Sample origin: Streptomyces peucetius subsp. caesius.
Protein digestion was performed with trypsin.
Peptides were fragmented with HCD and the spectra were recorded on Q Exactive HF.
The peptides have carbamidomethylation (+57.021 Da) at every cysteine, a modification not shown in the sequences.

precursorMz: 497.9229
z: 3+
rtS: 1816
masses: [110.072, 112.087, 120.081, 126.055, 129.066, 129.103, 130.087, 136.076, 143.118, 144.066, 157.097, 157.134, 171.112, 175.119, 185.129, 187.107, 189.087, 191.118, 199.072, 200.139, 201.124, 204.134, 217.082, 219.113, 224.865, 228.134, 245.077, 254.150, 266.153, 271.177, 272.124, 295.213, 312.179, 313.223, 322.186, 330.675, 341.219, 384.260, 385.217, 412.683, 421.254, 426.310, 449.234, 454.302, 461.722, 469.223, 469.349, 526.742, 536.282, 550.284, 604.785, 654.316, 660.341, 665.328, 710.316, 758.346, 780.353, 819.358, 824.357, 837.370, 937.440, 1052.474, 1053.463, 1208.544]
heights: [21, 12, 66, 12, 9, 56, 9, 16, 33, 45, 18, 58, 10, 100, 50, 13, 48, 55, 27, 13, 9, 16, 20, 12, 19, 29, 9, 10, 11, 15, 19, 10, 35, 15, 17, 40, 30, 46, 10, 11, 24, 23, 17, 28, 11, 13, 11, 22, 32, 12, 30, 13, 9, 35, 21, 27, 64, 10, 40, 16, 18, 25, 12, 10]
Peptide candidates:
1. IAVGVDLNCTHHR (80%)
2. LAVGVDLNCTHHR (15%)
Leucine and isoleucine cannot be told apart here.
Labelled peaks (best match): 175.119 (y(1)) | 157.134 (a(2)) | 185.129 (b(2)) | 824.357 (y(6)) | 312.179 (y(2)) | 604.785 (y(10)²⁺) | 341.219 (b(4)) | 228.134 (internal AVG) | 1052.474 (y(8)) | 526.742 (y(8)²⁺) | 710.316 (y(5)) | 110.072 (immonium H) | 272.124 (internal GVD) | 937.440 (y(7)) | 449.234 (y(3)) | 313.223 (a(4)) | 469.223 (y(7)²⁺) | 654.316 (y(11)²⁺) | 550.284 (y(4)) | 112.087 (immonium R-NH3) | 412.683 (y(6)²⁺) | 1208.544 (y(10))
Likely interfering peptide: DTDEDVFR, 2+, precursor 498.72. Ions: 217.082 (b(2)) | 322.186 (y(2)) | 421.254 (y(3)) | 536.282 (y(4)) | 665.328 (y(5)) | 780.353 (y(6))